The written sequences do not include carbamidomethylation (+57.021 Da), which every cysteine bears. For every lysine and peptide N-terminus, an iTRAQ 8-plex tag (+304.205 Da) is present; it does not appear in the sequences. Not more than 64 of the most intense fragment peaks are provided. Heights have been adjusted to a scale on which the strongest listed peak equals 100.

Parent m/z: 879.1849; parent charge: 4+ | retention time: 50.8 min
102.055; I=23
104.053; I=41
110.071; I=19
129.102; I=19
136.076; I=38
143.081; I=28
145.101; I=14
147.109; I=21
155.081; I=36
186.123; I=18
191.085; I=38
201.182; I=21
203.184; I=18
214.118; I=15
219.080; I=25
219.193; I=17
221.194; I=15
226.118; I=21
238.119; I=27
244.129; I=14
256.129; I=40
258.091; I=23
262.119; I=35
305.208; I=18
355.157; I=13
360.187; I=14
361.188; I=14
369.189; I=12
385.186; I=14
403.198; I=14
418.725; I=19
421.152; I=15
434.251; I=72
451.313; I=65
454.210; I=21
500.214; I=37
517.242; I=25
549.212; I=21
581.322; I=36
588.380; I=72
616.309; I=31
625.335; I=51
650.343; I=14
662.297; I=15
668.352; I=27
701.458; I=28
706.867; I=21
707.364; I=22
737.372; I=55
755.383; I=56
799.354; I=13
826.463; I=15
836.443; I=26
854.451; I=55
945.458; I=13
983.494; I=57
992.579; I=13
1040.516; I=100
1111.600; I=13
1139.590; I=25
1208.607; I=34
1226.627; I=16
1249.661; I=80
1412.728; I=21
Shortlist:
#1 EFSSVEGVSMEPGTFNVYPCYQLHK, 0.99
Monoisotopic mass: 3512.7206 Da
Error: -2.9 ppm
Matched intensity: 82%
Backbone bonds with an ion: 15 of 24
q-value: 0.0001
Precursor neutral mass: 3512.710 Da
Stretches of unproven order: M10-V17, P19-C20, Y21-Q22
Ion assignments:
102.055	imm(E)
104.053	imm(M)
110.071	imm(H)
136.076	imm(Y)
155.081	int. PG
186.123	int. NV-CO
191.085	int. SM-CO
214.118	int. NV
219.080	int. SM
226.118	int. GVS-H2O
238.119	int. PGT-H2O
244.129	int. GVS
256.129	int. PGT
258.091	int. PC
262.119	int. FN
361.188	int. FNV
403.198	int. PGTF
421.152	int. YPC
434.251	b1
451.313	y1
517.242	int. PGTFN
549.212	int. PCYQ
581.322	b2
588.380	y2
616.309	int. PGTFNV
625.335	y7 2+
650.343	b3-H2O
662.297	int. PCYQL
668.352	b3
701.458	y3
706.867	y8 2+
707.364	y8 2+ 13C
737.372	b4-H2O
755.383	b4
799.354	int. PCYQLH
826.463	a5
836.443	b5-H2O
854.451	b5
983.494	b6
992.579	y5
1040.516	b7
1139.590	b8
1208.607	b9-H2O
1226.627	b9
1249.661	y7
1412.728	y8

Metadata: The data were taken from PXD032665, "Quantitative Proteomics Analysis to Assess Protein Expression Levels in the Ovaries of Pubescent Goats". Species: Capra hircus. Conditions of this sample: strain: Anhui white goat; material: ovary; itraq mix: prepubertal and pubertal ovaries. Digest: trypsin. The experiment used Q Exactive HF as its mass spectrometer.